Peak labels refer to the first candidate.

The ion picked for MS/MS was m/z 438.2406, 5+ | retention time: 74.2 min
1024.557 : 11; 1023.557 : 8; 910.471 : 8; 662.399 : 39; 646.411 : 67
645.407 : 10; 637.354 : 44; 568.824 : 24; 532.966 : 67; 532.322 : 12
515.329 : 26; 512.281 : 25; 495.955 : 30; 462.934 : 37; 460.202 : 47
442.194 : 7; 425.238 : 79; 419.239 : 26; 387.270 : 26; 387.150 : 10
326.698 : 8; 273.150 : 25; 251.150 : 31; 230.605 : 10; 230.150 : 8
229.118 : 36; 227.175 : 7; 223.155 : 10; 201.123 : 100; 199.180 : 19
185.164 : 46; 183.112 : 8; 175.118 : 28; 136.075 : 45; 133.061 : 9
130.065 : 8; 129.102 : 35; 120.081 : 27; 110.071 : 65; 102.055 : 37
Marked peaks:
mz,ion
175.12,y1 +R
387.27,y3 +LV
515.33,y4 +Q
326.70,y5++ +H
910.47,y7 +EE
1023.56,y8 +I
512.28,y8++
568.82,y9++ +L
637.35,y10++ +H
425.24,y10+++
462.93,y11+++ +I
495.96,y12+++ +V
230.15,b2 +TK
460.20,b4 +DD
230.61,b4++
442.19,b4-H2O
199.18,internal LI-CO
201.12,internal DL-CO
223.16,internal IH-CO
227.18,internal LI
229.12,internal DL
251.15,internal IH
102.06,imm E
110.07,imm H
Possible sequences: {"TKDDLEVIHLIEEHQLVR": 0.99}
Mass error: -1.3 ppm
Intensity explained: 62%
Backbone bonds with an ion: 12 of 17
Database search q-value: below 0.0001
Precursor neutral mass: 2186.167 Da

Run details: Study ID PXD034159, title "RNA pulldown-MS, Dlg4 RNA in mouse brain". Source species: Mus musculus. The study aims to find brain RNA-binding proteins that prefer m6A-modified RNA. Biotinylated RNA baits from a known m6A site in the Dlg4 (PSD-95) mRNA 3'-UTR, carrying m6A or unmodified A, were used for pulldowns from mouse brain lysate. Enrichment was compared against the A-RNA and no-RNA pulldowns. Experimental condition: material: brain lysate; extract: RNA pulldown eluate (biotin elution). The proteins were cleaved with trypsin. Tandem mass spectra were obtained on Q Exactive HF.